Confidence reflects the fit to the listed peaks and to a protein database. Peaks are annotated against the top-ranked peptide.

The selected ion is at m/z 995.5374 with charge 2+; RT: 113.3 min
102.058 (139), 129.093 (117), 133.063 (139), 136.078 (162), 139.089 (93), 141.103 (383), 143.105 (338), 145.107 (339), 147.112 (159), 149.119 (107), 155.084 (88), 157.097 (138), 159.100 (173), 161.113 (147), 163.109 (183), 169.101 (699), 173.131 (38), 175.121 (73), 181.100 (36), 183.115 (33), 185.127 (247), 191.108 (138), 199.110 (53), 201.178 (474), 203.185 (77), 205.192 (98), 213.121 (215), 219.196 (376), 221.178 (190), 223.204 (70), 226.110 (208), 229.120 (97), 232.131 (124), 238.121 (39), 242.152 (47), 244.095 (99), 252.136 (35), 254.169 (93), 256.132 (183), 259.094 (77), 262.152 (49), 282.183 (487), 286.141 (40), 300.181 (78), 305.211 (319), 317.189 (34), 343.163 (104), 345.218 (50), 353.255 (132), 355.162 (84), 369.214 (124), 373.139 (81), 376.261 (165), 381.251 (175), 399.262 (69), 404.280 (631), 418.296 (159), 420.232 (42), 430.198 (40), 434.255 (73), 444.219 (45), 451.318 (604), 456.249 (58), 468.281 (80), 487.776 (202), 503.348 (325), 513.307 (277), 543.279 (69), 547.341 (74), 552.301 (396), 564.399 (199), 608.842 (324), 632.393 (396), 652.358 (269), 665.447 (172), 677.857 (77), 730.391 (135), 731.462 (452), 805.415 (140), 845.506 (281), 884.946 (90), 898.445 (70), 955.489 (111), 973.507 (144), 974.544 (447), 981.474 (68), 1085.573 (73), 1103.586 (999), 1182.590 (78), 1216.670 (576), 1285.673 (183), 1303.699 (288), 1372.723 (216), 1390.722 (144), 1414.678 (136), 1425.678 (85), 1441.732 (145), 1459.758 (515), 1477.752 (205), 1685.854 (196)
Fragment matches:
- y1, 133.06
- y2, 232.13
- y3, 345.22
- y5, 513.31
- b1, 404.28
- b2, 503.35
- b3, 632.39
- b4, 731.46
- b5, 845.51
- b6, 974.54
- b7, 1103.59
- b8, 1216.67
- b9, 1303.70
- b10, 1390.72
- b11, 1477.75
- b7-H2O, 1085.57
- b9-H2O, 1285.67
- b10-H2O, 1372.72
- b11-H2O, 1459.76
- internal-PAL, 282.18
- internal-EVN, 343.16
- internal-SPAL, 369.21
- internal-PALV, 381.25
- intact tag, 305.21
First choice: [iTRAQ8plex]-VVEVNEELSSSPALVN
Assignment confidence: firm
Explained intensity: 40%
Cleavages seen: 14 of 15
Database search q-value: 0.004

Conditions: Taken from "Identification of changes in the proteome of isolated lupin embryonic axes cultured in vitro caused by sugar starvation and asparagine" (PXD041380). Species listed for the study: Lupinus albus and Lupinus mutabilis. Recorded for this sample: material: embryonic axes; time: 96 h in vitro culture; medium: Heller medium. The proteins underwent trypsin digestion. The mass spectrometer used for acquisition was Q Exactive.